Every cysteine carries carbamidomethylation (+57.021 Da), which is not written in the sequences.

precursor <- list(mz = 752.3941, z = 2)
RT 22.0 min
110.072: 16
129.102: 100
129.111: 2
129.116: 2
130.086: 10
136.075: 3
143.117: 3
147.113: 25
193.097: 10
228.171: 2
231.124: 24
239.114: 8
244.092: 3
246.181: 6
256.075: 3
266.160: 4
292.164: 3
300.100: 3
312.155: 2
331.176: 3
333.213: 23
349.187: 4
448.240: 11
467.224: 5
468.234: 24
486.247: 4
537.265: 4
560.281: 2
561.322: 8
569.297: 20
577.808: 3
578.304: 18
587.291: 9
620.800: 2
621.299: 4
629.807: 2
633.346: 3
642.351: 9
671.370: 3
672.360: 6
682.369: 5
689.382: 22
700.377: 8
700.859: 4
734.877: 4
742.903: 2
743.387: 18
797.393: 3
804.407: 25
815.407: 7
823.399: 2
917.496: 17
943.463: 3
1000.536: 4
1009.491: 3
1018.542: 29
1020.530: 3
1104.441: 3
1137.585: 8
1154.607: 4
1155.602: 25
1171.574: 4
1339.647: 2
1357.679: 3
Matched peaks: y1 (147.113), y2 (246.181), y3 (333.213), y4 (448.240), y5 (561.322), y6 (689.382), y7 (804.407), y8 (917.496), y9 (1018.542), y10 (1155.602), y10++ (578.304), y11++ (642.351), b3 (349.187), b4 (486.247), b5 (587.291), b6 (700.377), b7 (815.407), b8 (943.463), b10 (1171.574), b11++ (629.807), b12 (1357.679), y1-H2O (129.102), y1-NH3 (130.086), y2-H2O (228.171), y6-H2O (671.370), y6-NH3 (672.360), y9-H2O (1000.536), y10-H2O (1137.585), y10-H2O++ (569.297), y11-H2O++ (633.346), b3-H2O (331.176), b4-H2O (468.234), b6-H2O (682.369), b7-H2O (797.393), b11-H2O++ (620.800), b11-NH3++ (621.299), a2 (193.097), p-H2O++ (743.387), int. HT (239.114), int. N[+0.9840]Q (244.092), int. KH (266.160), int. YK (292.164), int. HTLN[+0.9840] (467.224), imm(H) (110.072), imm(Y) (136.075)
ID: GYKHTLN[+0.9840]QIDSVK (almost certain, 99%)
Elemental formula: C66H106N18O22 | Calculated monoisotopic mass: 1502.7729 Da | Matched intensity: 88% | Backbone bonds with an ion: 11 of 12 | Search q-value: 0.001 | Taxon: Bos taurus | Neutral mass: 1502.774 Da | Order taken from the database: G1-Y2

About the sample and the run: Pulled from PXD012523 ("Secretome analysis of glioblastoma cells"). Derived from Homo sapiens. Conditions of this sample: strain: LN308 glioblastoma cell line; material: conditioned medium (secretome); medium: serum-free DMEM; extract: ethanol-precipitated proteins, tryptic digest. enzyme=trypsin. Recorded with HCD fragmentation (instrument: Q Exactive).